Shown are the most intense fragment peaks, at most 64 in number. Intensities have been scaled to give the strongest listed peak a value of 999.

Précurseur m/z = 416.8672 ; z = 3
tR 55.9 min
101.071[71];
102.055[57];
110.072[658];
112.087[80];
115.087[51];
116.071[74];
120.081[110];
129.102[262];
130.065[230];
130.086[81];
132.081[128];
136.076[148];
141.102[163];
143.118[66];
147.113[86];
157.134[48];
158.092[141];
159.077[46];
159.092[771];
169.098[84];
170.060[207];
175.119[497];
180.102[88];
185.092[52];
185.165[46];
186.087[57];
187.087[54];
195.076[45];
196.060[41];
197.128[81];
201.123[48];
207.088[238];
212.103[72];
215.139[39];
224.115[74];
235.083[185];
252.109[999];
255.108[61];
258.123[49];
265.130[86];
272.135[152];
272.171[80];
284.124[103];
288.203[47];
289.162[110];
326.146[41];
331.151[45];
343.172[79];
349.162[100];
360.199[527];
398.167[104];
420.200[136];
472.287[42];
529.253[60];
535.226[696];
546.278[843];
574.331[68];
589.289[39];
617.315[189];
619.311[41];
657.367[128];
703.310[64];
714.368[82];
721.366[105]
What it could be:
1. HNPADPAWANR | 99%
Modified residues: none; Formula: C54H77N19O16; Calculated mass: 1247.5796 Da; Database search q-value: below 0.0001; Taxon: Bordetella bronchiseptica; Precursor neutral mass: 1247.580 Da; Order taken from the database: H1-N2
Assigned peaks:
immonium H 110.072
immonium R-NH3 112.087
internal-PA-CO 141.102
y1-NH3 158.092
immonium W 159.092
internal-PA 169.098
y1 175.119
internal-AN 186.087
internal-NP 212.103
a2 224.115
b2-NH3 235.083
b2 252.109
internal-AW 258.123
y4-NH3^2+ 265.130
y2-NH3 272.135
internal-PAD 284.124
y2 289.162
b3-H2O 331.151
y3-NH3 343.172
b3 349.162
y3 360.199
internal-NPAD 398.167
b4 420.200
y4-NH3 529.253
b5 535.226
y4 546.278
y5 617.315
b7 703.310
y6 714.368

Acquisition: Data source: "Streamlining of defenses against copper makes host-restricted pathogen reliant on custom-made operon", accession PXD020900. Source organism: Bordetella bronchiseptica. Recorded for this sample: material: cells; medium: Stainer-Scholte medium. Proteolysis was carried out with trypsin. Measured on Q Exactive.